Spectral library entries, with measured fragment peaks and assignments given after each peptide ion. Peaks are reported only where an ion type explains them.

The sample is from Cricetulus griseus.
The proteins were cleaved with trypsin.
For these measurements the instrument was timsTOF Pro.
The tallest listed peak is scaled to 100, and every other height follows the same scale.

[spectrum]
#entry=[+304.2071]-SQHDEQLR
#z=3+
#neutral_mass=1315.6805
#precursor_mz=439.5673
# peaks
[110.072, 100] <imm(H)>
[112.086, 10] <imm(R-NH3)>
[175.118, 4] <y(1)>
[364.252, 2] <a(1)>
[392.246, 9] <b(1)>
[492.312, 2] <a(2)>
[520.298, 2] <b(2)>
[545.303, 3] <y(4)>
[660.329, 9] <y(5)>
[797.388, 2] <y(6)>
Match confidence: 95%